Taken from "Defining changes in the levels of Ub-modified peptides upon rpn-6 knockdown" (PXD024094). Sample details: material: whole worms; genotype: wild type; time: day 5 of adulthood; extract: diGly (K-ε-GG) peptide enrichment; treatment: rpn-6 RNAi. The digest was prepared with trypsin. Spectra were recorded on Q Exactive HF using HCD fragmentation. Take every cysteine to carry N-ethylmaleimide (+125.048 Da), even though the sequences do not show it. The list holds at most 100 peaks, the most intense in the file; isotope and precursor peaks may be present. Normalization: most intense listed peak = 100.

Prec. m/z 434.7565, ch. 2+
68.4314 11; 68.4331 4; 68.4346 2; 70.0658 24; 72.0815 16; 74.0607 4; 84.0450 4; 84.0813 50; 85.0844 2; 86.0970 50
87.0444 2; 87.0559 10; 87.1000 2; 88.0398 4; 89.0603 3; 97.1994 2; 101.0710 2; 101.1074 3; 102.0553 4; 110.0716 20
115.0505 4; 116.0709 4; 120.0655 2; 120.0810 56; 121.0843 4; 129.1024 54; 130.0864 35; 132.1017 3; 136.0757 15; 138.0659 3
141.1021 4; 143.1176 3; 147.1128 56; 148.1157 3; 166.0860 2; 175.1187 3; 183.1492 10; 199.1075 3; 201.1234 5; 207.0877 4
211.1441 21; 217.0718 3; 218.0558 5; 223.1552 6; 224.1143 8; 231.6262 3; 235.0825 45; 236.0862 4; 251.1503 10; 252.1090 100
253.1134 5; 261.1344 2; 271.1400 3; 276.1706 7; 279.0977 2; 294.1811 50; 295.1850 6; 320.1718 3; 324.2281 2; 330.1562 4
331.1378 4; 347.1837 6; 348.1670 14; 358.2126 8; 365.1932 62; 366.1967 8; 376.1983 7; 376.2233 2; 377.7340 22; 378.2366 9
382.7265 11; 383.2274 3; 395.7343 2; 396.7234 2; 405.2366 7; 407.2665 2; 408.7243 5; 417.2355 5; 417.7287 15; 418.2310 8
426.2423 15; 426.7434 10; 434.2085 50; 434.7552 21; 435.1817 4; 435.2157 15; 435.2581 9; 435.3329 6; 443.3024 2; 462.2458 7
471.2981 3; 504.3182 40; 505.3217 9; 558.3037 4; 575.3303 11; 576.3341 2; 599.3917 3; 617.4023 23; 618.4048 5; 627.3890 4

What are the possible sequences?
NHIPIFK [confident, 99%]

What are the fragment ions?
m/z 70.0658: Imm-P
m/z 84.0813: Imm-K-NH3
m/z 85.0844: Imm-K-NH3 M+1
m/z 86.0970: Imm-L/I
m/z 87.0559: a1
m/z 87.1000: Imm-L/I M+1
m/z 101.1074: Imm-K
m/z 110.0716: Imm-H
m/z 120.0810: Imm-F
m/z 121.0843: Imm-F M+1
m/z 129.1024: y1-H2O
m/z 130.0864: y1-NH3
m/z 147.1128: y1
m/z 148.1157: y1 M+1
m/z 183.1492: IP-CO internal
m/z 211.1441: IP internal
m/z 223.1552: HI-CO internal
m/z 224.1143: a2
m/z 231.6262: b4^2
m/z 235.0825: b2-NH3
m/z 236.0862: b2-NH3 M+1
m/z 251.1503: HI internal
m/z 252.1090: b2
m/z 253.1134: b2 M+1
m/z 276.1706: y2-H2O
m/z 294.1811: y2
m/z 295.1850: y2 M+1
m/z 324.2281: IPI internal
m/z 347.1837: b3-H2O
m/z 348.1670: b3-NH3
m/z 358.2126: PIF internal
m/z 365.1932: b3
m/z 366.1967: b3 M+1
m/z 377.7340: y6^2
m/z 378.2366: y6^2 M+1
m/z 407.2665: y3
m/z 426.2423: precursor-NH3^2
m/z 426.7434: precursor-NH3^2 M+1
m/z 434.7552: precursor^2
m/z 435.2581: precursor^2 M+1
m/z 462.2458: b4
m/z 471.2981: IPIF internal
m/z 504.3182: y4
m/z 505.3217: y4 M+1
m/z 558.3037: b5-NH3
m/z 575.3303: b5
m/z 576.3341: b5 M+1
m/z 617.4023: y5
m/z 618.4048: y5 M+1

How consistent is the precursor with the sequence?
Calculation gives m/z 434.7556, hence an error of +2.0 ppm.

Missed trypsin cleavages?
Missed cleavages: none.